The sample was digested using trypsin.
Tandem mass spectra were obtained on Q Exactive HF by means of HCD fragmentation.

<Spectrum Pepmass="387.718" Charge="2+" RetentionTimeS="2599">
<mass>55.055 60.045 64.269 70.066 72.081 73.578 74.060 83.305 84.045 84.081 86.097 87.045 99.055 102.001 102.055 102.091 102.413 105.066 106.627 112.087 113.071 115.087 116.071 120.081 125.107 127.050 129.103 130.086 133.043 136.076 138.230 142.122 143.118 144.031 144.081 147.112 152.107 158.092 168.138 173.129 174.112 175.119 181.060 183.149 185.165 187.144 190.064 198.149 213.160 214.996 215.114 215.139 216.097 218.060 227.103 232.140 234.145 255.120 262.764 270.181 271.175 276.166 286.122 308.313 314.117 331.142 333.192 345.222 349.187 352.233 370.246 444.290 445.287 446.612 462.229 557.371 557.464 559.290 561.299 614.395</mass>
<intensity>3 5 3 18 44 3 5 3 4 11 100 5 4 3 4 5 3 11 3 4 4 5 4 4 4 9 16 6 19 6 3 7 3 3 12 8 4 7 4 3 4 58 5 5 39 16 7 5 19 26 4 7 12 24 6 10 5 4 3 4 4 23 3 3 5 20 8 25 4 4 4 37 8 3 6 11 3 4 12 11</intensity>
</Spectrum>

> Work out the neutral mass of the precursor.
By the relation M = (m/z − 1.00728) × 2, M is 773.421 Da.

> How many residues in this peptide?
Number of residues: 7.

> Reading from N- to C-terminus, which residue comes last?
Arginine, symbol R.

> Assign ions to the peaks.
* 175.119 = y1 +R
* 232.140 = y2 +G
* 345.222 = y3 +I
* 444.290 = y4 +V
* 557.371 = y5 +L
* 614.395 = y6 +G
* 218.060 = b2 +C[Carbamidomethyl]G
* 331.142 = b3 +L
* 158.092 = y1-NH3
* 215.114 = y2-NH3
* 133.043 = a1
* 190.064 = a2
* 185.165 = internal-LV-CO
* 213.160 = internal-LV
* 270.181 = internal-GLV
* 72.081 = imm(V)
* 86.097 = imm(L/I)
* 112.087 = imm(R-NH3)

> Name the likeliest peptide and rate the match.
1. C[Carbamidomethyl]GLVIGR, probability 99%

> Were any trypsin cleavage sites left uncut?
No.

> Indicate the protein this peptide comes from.
Far upstream element-binding protein 2 (KHSRP, Q92945), residues 436 to 442.